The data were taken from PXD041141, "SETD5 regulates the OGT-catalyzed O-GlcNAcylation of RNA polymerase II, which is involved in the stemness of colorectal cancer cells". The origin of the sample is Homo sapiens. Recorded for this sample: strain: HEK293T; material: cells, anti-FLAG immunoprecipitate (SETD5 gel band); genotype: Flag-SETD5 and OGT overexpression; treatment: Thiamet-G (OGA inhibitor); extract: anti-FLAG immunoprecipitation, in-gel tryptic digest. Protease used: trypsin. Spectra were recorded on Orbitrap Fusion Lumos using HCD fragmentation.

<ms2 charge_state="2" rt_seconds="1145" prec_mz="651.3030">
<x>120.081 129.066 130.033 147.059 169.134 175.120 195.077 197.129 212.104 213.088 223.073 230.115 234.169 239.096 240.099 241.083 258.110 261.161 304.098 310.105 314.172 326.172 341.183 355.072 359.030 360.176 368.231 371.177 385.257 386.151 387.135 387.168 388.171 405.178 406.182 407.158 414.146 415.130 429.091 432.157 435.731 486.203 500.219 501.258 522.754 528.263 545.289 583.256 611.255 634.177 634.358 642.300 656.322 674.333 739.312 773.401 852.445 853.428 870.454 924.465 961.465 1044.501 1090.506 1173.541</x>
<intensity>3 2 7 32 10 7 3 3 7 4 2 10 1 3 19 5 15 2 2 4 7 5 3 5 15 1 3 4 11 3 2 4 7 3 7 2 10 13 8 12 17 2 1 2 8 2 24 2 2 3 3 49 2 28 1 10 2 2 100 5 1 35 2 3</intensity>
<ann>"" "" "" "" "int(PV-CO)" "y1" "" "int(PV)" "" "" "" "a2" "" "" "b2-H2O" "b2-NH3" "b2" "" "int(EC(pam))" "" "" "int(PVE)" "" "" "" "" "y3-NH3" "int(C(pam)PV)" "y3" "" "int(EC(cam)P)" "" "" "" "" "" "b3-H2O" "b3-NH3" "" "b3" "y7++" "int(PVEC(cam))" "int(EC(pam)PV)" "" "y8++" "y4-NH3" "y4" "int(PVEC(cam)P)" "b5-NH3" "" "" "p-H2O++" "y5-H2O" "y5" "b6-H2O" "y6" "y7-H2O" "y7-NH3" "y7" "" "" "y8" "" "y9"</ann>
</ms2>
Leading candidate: QEC(pam)PVEC(cam)PLR
Confidence in the match: high, 90%
Modifications: propionamide on C3 and carbamidomethylation on C7; Calculated mass: 1300.5904 Da; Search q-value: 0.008; Organism: Homo sapiens; Precursor neutral mass: 1300.591 Da; Residues the ladder does not order: P8-L9